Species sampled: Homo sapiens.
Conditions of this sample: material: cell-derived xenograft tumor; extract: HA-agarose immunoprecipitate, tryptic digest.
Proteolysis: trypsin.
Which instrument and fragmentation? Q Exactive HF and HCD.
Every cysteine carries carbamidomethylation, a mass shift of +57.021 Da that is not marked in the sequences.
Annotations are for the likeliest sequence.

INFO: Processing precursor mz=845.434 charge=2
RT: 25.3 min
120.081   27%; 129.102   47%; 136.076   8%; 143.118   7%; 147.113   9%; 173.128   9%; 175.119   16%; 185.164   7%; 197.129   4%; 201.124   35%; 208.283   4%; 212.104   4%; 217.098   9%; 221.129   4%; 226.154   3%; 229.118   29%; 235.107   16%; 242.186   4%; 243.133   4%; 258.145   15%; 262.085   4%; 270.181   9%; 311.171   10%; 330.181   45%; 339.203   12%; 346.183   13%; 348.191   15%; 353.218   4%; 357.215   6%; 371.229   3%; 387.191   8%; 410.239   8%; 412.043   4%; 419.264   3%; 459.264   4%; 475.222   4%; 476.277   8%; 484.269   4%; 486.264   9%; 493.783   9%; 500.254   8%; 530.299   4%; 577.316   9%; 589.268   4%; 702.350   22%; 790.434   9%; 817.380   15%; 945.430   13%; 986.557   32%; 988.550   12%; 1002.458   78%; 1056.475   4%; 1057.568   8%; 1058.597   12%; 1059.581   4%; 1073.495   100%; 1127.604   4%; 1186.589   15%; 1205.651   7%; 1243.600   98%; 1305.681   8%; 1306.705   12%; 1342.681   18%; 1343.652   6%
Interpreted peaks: no ion series assigned
Putative peptide: no reliable match
Measured neutral mass: 1688.853 Da